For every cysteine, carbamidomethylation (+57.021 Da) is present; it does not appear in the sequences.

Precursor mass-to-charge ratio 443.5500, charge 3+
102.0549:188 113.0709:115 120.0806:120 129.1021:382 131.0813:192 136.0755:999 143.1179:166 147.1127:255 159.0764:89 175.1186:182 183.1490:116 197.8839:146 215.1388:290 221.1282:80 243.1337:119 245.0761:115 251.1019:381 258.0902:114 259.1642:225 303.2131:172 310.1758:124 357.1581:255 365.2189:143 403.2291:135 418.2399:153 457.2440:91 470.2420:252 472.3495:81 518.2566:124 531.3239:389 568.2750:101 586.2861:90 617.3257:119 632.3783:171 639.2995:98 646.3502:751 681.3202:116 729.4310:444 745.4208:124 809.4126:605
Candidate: KDEQELEFYK (90%)
Modified residues: none; Molecular formula: C60H89N13O21; Error: -1.1 ppm; Intensity explained: 27%; Bonds covered: 4 of 9; Source protein: 26S proteasome regulatory subunit 6B (G4V9B5); Position in protein: 406-415; Neutral mass: 1327.628 Da
Marked peaks:
136.08 Imm-Y
129.10 y1-H2O
147.11 y1
102.05 Imm-E
310.18 y2
120.08 Imm-F
568.28 y4-H2O
457.24 y3
586.29 y4
Probable co-eluting peptide: LEDYYDIDRK, charge 3, m/z 443.88; its peaks: b2 243.13, y2 303.21, y3 418.24, y4 531.32, y5 646.35, y6 809.41

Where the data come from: The sample under study is from Schistosoma mansoni. Protease used: trypsin. What were the spectra measured on? Q Exactive HF.